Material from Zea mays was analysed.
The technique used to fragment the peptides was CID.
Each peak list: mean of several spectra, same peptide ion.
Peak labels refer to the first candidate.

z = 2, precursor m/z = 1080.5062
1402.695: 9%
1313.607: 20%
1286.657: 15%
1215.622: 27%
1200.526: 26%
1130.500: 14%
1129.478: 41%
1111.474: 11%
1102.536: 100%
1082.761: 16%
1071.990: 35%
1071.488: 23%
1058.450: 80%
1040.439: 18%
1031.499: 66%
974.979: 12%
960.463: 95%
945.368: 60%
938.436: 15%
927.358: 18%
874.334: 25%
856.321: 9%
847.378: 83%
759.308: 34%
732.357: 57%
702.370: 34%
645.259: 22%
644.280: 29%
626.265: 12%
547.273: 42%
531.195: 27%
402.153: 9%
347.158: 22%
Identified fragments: 347.158 (y3) | 402.153 (b4) | 531.195 (b5) | 547.273 (y5) | 626.265 (b6-H2O) | 644.280 (b6) | 732.357 (y7) | 759.308 (b7) | 847.378 (y8) | 856.321 (b8-H2O) | 874.334 (b8) | 927.358 (b9-H2O) | 945.368 (b9) | 960.463 (y9) | 1031.499 (y10) | 1040.439 (b10-H2O) | 1058.450 (b10) | 1071.488 (prec-H2O^2) | 1071.990 (prec-NH3^2) | 1102.536 (y11) | 1111.474 (b11-H2O) | 1129.478 (b11) | 1130.500 (b11 13C) | 1200.526 (b12) | 1215.622 (y12) | 1286.657 (y13) | 1313.607 (b13)
Leading candidate: ASQDELDDAIAALDGQSLDGR
Confidence: 99%
Competing matches: none in contention
Monoisotopic mass: 2158.9978 Da
Share of listed intensity explained: 90%
Stretches of unproven order: A1-D4, G15-Q16, S17-L18, D19-R21